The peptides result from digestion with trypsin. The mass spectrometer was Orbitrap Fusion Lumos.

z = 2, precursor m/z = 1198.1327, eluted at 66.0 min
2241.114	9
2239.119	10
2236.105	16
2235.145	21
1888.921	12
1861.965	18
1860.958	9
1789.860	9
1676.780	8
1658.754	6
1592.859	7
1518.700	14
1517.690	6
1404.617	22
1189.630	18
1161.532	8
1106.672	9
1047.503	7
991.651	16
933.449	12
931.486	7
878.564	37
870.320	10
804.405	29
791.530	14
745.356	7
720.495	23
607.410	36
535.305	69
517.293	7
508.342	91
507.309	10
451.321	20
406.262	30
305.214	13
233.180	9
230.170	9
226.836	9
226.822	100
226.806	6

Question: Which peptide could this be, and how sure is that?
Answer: [+304.2071]-TEPGDENNQDISALVGK[+304.2071] (99%)

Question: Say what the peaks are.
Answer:
- 451.321: y1
- 508.342: y2
- 607.410: y3
- 720.495: y4
- 791.530: y5
- 878.564: y6
- 991.651: y7
- 1106.672: y8
- 1860.958: y15
- 406.262: b1
- 535.305: b2
- 804.405: b5
- 933.449: b6
- 1161.532: b8
- 1404.617: b10
- 1517.690: b11
- 517.293: b2-H2O
- 1658.754: b13-NH3
- 507.309: a2
- 1189.630: precursor-NH3 2+
- 305.214: tag ion
- 1861.965: y15 isotope

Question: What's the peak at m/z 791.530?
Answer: m/z 791.530, ion y5, the last 5 residues (ALVGK), charge 1+.

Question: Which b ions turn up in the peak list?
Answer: b1, b2, b5, b6, b8, b10 and b11.

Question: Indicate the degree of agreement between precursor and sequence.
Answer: m/z (calc) = 1198.1335; error = -0.6 ppm.